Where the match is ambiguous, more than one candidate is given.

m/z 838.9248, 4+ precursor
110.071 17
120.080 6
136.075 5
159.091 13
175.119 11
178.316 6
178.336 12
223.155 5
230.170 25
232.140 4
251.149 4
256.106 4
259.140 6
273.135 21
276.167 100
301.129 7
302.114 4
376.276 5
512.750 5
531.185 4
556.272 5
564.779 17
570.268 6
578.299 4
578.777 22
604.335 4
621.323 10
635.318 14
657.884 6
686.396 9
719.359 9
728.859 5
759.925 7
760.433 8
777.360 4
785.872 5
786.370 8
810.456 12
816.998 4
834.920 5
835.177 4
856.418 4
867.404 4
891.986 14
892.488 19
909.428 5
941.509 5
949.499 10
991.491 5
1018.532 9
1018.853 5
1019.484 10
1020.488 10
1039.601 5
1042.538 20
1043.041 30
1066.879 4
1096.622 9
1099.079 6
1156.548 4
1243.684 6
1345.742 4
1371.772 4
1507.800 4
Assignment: NWDDMK[TMT6plex]HLWDYTFGPEK[TMT6plex]LNIDTR (prob. 0.99)
Modifications: a TMT 6/10/11-plex tag on K6 and a TMT 6/10/11-plex tag on K17; Chemical formula: C147[13C]8H228N36[15N]2O43S; Monoisotopic mass: 3351.6752 Da; Intensity explained: 77%; Cleavages seen: 13 of 22; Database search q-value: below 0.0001; Source protein: Actin-related protein 2 (ACTR2, P61160); Position in protein: 81-103
Annotated peaks:
imm H 110.071
imm F 120.080
imm Y 136.075
imm W 159.091
y1 175.119
internal-HL-CO 223.155
intact tag 230.170
internal-HL 251.149
y2-NH3 259.140
a2 273.135
y2 276.167
b2 301.129
internal-WD 302.114
b4 531.185
b7-NH3++ 570.268
b7++ 578.777
internal-DMK[TMT6plex] 604.335
b8++ 635.318
y9++ 657.884
y10++ 686.396
internal-DDMK[TMT6plex] 719.359
y11++ 759.925
y11++ isotope 760.433
b10-NH3++ 777.360
b10++ 785.872
b10++ isotope 786.370
y12++ 810.456
b11++ 867.404
y13++ 891.986
y13++ isotope 892.488
y19+++ 941.509
y14++ 949.499
a6 991.491
b6 1019.484
b6 isotope 1020.488
y15++ 1042.538
y15++ isotope 1043.041
y16++ 1099.079
b7 1156.548
y10 1371.772

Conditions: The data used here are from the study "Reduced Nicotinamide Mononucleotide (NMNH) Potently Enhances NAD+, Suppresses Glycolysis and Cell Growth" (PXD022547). The sample was prepared from Homo sapiens. Sample details: material: cultured cells. Digestion protease: trypsin. The fragmentation method was HCD, and the measurements were made on Orbitrap Fusion Lumos.